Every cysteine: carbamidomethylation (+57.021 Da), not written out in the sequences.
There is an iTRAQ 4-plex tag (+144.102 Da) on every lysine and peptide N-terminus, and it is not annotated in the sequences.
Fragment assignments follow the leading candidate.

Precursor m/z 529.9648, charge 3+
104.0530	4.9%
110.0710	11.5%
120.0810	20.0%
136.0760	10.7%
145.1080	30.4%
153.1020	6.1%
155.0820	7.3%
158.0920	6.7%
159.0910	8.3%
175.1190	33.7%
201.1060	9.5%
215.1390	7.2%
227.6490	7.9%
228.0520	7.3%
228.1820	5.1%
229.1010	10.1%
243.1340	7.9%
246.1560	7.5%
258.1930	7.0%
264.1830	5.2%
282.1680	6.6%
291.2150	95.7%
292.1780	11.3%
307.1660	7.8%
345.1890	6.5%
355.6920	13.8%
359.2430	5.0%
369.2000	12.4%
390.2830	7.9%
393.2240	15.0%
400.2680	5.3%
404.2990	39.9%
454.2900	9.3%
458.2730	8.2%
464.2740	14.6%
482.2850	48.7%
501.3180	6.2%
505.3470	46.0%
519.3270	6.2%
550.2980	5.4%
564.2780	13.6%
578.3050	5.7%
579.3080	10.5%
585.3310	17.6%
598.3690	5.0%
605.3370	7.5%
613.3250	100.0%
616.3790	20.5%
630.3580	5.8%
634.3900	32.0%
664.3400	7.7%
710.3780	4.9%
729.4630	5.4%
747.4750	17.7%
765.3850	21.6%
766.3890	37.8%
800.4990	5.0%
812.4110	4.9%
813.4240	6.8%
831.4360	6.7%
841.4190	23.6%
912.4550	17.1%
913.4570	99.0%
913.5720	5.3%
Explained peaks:
* 291.22 = y1 +K
* 404.30 = y2 +L
* 505.35 = y3 +T
* 634.39 = y4 +E
* 747.48 = y5 +L
* 282.17 = b1 +H
* 369.20 = b2 +S
* 482.29 = b3 +L
* 613.33 = b4 +M
* 307.17 = b4^2+
* 710.38 = b5 +P
* 355.69 = b5^2+
* 841.42 = b6 +M
* 616.38 = y4-H2O
* 729.46 = y5-H2O
* 464.27 = b3-H2O
* 454.29 = a3
* 585.33 = a4
* 813.42 = a6
* 201.11 = int MP-CO
* 215.14 = int TL
* 229.10 = int MP
* 243.13 = int LE
* 104.05 = imm M
* 110.07 = imm H
* 145.11 = intact tag
Best match: HSLMPMLETLK 99%
Chemical formula: C65[13C]6H122N16[15N]2O18S2; From protein: Apolipoprotein A-I (Apoa1, Q00623); Organism: Mus musculus; Precursor neutral mass: 1586.873 Da; Order not fixed by the main ion series: none

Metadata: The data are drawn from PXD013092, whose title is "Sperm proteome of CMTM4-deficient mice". Sample organism: Mus musculus. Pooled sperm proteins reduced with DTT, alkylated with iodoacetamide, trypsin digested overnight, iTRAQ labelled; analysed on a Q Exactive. Recorded for this sample: material: sperm; itraq mix: Cmtm4 knockout and wild type. The digest was prepared with trypsin. Spectra were acquired on Q Exactive.